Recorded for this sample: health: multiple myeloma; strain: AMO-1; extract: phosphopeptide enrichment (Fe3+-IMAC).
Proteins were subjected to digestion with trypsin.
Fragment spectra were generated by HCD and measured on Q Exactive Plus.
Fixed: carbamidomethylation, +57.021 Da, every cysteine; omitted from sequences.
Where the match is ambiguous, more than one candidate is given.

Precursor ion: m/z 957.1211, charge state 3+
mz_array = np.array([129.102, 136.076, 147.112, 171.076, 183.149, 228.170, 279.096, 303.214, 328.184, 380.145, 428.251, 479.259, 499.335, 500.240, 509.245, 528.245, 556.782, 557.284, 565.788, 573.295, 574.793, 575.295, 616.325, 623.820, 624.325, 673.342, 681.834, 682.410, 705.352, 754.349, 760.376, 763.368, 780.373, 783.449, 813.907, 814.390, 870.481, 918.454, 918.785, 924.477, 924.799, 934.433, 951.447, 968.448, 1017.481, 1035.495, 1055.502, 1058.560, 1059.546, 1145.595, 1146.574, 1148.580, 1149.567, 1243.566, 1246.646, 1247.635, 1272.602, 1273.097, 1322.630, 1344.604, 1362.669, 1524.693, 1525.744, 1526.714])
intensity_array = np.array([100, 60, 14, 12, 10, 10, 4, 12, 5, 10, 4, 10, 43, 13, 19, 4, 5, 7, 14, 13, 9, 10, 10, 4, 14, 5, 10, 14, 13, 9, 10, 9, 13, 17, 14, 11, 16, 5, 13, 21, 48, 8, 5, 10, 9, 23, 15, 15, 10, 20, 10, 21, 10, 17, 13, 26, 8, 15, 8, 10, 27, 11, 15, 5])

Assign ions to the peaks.
mz,ion
129.102,y1-H2O
136.076,imm Y
147.112,y1
228.170,b2
279.096,internal DY
303.214,y2
328.184,internal LVD
380.145,internal DYT
479.259,y10-H3PO4²⁺
499.335,y4
509.245,b11-H2O²⁺
528.245,y10²⁺
565.788,b12-H2O²⁺
573.295,y12-H3PO4²⁺
574.793,b12²⁺
575.295,b12²⁺ isotope
616.325,b6
623.820,y13-H3PO4²⁺
624.325,b13²⁺
673.342,b7
681.834,b14²⁺
682.410,y7-H3PO4
705.352,y6-H2O
754.349,y14²⁺
760.376,b8
763.368,b15²⁺
780.373,y7
783.449,y8-H3PO4
813.907,b16²⁺
870.481,y9-H3PO4
924.477,precursor-H3PO4³⁺
934.433,b10
951.447,b19²⁺
968.448,y9
1017.481,b11-H2O
1035.495,b11
1055.502,y10
1058.560,y11-H3PO4
1145.595,y12-H3PO4
1148.580,b12
1243.566,y12
1246.646,y13-H3PO4
1247.635,b13
1272.602,y26-H3PO4²⁺
1273.097,y26-H3PO4²⁺ isotope
1344.604,y13
1362.669,b14
1525.744,b15

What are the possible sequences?
KVTGTEGSSSTLVDYTSTSSTGGS(+79.97)PVRK
Probability correct: 0.99
Alternatives: none in contention

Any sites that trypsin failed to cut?
Yes: after K1 and R27 (2 in all).